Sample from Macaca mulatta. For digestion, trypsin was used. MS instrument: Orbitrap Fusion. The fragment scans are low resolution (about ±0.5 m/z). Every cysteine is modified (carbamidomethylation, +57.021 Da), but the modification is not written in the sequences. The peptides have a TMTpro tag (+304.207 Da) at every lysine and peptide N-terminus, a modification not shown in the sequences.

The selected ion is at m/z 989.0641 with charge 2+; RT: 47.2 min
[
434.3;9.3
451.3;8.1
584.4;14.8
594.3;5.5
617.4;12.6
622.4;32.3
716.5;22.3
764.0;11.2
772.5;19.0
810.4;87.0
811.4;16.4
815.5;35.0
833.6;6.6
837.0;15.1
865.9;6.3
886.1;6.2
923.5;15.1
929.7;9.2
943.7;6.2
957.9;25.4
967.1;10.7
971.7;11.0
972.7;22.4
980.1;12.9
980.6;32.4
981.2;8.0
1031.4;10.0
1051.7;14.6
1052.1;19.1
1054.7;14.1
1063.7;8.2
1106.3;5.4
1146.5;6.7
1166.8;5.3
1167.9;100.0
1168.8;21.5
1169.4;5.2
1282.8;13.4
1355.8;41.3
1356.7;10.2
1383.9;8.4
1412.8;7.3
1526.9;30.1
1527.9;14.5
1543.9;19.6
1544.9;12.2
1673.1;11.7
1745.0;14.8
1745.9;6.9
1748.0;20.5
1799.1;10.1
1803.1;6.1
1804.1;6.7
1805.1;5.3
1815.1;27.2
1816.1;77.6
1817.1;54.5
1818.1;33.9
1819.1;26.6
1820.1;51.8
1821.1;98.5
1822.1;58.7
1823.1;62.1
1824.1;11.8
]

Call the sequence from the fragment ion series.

Charge 2+ and m/z 989.0641 put the neutral mass of the precursor at 1976.114 Da.

Start at 19.018 (water plus a proton) and follow the y series from the C-terminus:
y1 451.3: +432.3 = K(+304.21)
y3 622.4: +171.1 = tentatively G + N, order unknown
y4 1054.7: +432.3 = K(+304.21)
y5 1167.9: +113.2 = L/I
y6 1282.8: +114.9 = D
y7 1383.9: +101.1 = T
y8 1543.9: +160.0 = C(+57.02)
Between the last y ion and the whole peptide (MH+): 433.2 = E with the terminal +304.21

Reading the b ions from the N-terminus, with a proton (1.007) as the start:
b1 434.3: +433.3 = E with the terminal +304.21
b2 594.3: +160.0 = C(+57.02)
b4 810.4: +216.1 = tentatively D + T, or E + S, order unknown
b5 923.5: +113.1 = L/I
b6 1355.8: +432.3 = K(+304.21)
b7 1412.8: +57.0 = G
b8 1526.9: +114.1 = N
From the last b ion to the whole peptide (MH+, less water): 432.2 = K(+304.21)

Match: ECTDLKGNK, calculated mass 1976.118 Da. Telling L from I takes more than these masses.

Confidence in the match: 99%
Peak assignments: b1 (434.3); y1 (451.3); y5²⁺ (584.4); b2 (594.3); y3 (622.4); y8²⁺ (772.5); b4 (810.4); b4 isotope (811.4); b5 (923.5); prec-H2O²⁺ (980.1); y4 (1054.7); y5 (1167.9); y5 isotope (1168.8); y6 (1282.8); b6 (1355.8); b6 isotope (1356.7); y7 (1383.9); b7 (1412.8); b8 (1526.9); b8 isotope (1527.9); y8 (1543.9); y8 isotope (1544.9)